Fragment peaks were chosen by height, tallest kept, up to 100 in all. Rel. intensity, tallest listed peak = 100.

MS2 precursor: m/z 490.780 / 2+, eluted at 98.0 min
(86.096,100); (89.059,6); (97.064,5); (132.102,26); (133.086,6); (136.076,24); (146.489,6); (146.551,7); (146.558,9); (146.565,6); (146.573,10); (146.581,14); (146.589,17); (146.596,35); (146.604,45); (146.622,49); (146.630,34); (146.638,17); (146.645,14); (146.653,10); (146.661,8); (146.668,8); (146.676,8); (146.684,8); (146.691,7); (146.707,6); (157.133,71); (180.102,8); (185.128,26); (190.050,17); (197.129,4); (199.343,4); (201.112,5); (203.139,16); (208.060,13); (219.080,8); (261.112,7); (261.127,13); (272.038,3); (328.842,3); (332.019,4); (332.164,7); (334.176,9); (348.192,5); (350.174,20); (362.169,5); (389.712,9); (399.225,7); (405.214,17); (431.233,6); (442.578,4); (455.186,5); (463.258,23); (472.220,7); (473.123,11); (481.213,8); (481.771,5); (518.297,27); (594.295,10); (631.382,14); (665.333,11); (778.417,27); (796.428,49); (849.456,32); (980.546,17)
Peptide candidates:
1. AIYGIIM[Oxidation]AI, probability 99%
Modified residues: oxidation on M7
Molecular formula: C46H77N9O12S
Explained intensity: 53%
Bonds covered: 7 of 8
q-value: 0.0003
Protein: V-type proton ATPase 21 kDa proteolipid subunit c'' (ATP6V0B, Q99437)
Species: Homo sapiens
Observed mass: 979.545 Da
Explained peaks: y1 = 132.102, y2 = 203.139, y3 = 350.174, y4 = 463.258, y7 = 796.428, b2 = 185.128, b3 = 348.192, b4 = 405.214, b5 = 518.297, b6 = 631.382, b7 = 778.417, b8 = 849.456, y3-H2O = 332.164, a2 = 157.133, precursor-H2O^2 = 481.771, precursor = 980.546, M[Oxidation]A internal = 219.080, IM[Oxidation] internal = 261.127, IYG internal = 334.176, GIIM[Oxidation] internal = 431.233, imm L/I = 86.096, imm Y = 136.076

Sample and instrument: Organism: Homo sapiens. Sample details: run type: fraction series; strain: SK-N-MC expressing HLA-A*02:01; material: cells; health: Ewing sarcoma; treatment: untreated; extract: HLA class I peptides (bb7.2 immunoprecipitation); fraction: 7. Prep note: protease digestion skipped. Instrument of acquisition: Orbitrap Fusion.